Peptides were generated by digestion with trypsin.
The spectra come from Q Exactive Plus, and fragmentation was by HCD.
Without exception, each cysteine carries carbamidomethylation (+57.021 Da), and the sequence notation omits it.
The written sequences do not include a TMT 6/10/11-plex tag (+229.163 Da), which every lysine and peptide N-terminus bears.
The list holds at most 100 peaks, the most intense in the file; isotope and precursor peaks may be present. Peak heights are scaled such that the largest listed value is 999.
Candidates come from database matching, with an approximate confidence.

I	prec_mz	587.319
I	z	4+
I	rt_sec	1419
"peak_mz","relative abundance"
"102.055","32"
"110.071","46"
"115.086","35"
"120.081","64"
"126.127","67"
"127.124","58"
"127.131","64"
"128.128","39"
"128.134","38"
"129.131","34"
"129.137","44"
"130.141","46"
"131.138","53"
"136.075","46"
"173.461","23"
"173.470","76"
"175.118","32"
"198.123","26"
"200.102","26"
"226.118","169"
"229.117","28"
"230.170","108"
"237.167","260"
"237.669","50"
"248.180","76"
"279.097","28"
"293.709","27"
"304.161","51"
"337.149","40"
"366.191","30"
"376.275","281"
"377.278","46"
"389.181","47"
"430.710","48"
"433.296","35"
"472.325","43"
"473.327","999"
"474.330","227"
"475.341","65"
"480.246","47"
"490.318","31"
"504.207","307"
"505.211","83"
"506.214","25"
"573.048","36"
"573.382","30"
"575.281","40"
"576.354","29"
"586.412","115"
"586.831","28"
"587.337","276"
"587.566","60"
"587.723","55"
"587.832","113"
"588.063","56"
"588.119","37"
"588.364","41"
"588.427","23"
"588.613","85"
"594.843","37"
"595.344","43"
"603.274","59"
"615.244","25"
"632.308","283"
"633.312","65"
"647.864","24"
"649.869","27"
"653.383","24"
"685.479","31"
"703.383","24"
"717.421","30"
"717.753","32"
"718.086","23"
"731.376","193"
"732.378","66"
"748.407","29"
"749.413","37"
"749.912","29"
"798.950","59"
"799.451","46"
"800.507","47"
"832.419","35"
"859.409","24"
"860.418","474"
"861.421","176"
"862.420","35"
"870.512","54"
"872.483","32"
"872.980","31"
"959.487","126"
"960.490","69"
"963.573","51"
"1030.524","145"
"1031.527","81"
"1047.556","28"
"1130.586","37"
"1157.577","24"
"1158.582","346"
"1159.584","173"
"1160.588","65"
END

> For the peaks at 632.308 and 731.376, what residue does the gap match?
That is a gap of 99.068, so it matches valine (V) (residue mass 99.068).

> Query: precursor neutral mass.
2345.247 Da, calculated as (m/z − 1.00728) × 4.

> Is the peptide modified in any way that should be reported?
Modifications to report: none.

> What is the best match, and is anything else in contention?
SEGEVEVAQPQYDVLPK
ID confidence: secure, 99%

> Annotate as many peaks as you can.
* 376.275 = y1
* 473.327 = y2
* 237.167 = y2(2+)
* 293.709 = y3(2+)
* 685.479 = y4
* 800.507 = y5
* 963.573 = y6
* 594.843 = y8(2+)
* 632.308 = b4
* 731.376 = b5
* 860.418 = b6
* 959.487 = b7
* 1030.524 = b8
* 1158.582 = b9
* 649.869 = y9-H2O(2+)
* 703.383 = a5
* 832.419 = a6
* 1130.586 = a9
* 198.123 = internal QP-CO
* 200.102 = internal AQ
* 226.118 = internal QP
* 229.117 = internal EV
* 279.097 = internal YD
* 389.181 = internal PQY
* 504.207 = internal PQYD
* 603.274 = internal PQYDV
* 102.055 = immonium E
* 136.075 = immonium Y
* 230.170 = whole tag
* 126.127 = tag reporter
* 127.124 = tag reporter
* 127.131 = tag reporter
* 128.128 = tag reporter
* 128.134 = tag reporter
* 129.131 = tag reporter
* 129.137 = tag reporter
* 130.141 = tag reporter
* 131.138 = tag reporter
* 237.669 = y2(2+) M+1
* 377.278 = y1 M+1
* 474.330 = y2 M+1
* 505.211 = internal PQYD M+1
* 506.214 = internal PQYD M+2
* 595.344 = y8(2+) M+1
* 633.312 = b4 M+1
* 732.378 = b5 M+1
* 861.421 = b6 M+1
* 862.420 = b6 M+2
* 960.490 = b7 M+1
* 1031.527 = b8 M+1
* 1159.584 = b9 M+1
* 1160.588 = b9 M+2

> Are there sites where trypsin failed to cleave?
No, none.

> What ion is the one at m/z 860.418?
mz=860.418; ion=b6; description=the first 6 residues (SEGEVE), charge 1+

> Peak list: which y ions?
y1, y2, y3, y4, y5, y6 and y8.

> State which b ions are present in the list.
b4, b5, b6, b7, b8 and b9.